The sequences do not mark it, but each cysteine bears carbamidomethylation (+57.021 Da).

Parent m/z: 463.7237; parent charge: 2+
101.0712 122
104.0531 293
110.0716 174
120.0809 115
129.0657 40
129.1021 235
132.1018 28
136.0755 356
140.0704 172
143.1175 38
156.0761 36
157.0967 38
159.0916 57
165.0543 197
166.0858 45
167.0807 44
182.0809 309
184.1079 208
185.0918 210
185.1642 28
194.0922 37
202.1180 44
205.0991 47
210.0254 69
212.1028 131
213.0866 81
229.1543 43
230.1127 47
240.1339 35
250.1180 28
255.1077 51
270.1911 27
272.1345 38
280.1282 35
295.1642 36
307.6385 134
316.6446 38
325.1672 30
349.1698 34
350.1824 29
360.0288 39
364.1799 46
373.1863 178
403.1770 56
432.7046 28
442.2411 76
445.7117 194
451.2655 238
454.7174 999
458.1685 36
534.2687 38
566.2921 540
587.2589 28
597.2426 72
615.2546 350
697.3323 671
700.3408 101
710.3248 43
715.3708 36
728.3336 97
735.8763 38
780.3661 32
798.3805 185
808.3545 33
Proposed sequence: QTMDRLY
Confidence: very strong
PTMs: none
Elemental formula: C39H63N11O13S
Calculated mass: 925.4328 Da
Error: +0.1 ppm
Explained intensity: 65%
Backbone bonds with an ion: 6 of 6
Measured neutral mass: 925.433 Da
Order not fixed by the main ion series: none
Explained peaks: 101.0712 -> a1 | 104.0531 -> M immonium | 136.0755 -> Y immonium | 182.0809 -> y1 | 202.1180 -> a2 | 212.1028 -> b2-H2O | 213.0866 -> b2-NH3 | 230.1127 -> b2 | 270.1911 -> internal RL | 272.1345 -> internal DR | 295.1642 -> y2 | 307.6385 -> b5-H2O²⁺ | 316.6446 -> b5²⁺ | 349.1698 -> y5²⁺ | 364.1799 -> b6-H2O²⁺ | 373.1863 -> b6²⁺ | 403.1770 -> internal MDR | 451.2655 -> y3 | 454.7174 -> p-H2O²⁺ | 458.1685 -> b4-H2O | 566.2921 -> y4 | 615.2546 -> b5-NH3 | 697.3323 -> y5 | 728.3336 -> b6-NH3 | 780.3661 -> y6-H2O | 798.3805 -> y6

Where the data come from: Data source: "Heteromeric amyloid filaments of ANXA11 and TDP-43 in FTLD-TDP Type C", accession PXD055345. The sample was obtained from Homo sapiens. The protease here was chymotrypsin. How were the spectra acquired? On Q Exactive Plus, using HCD.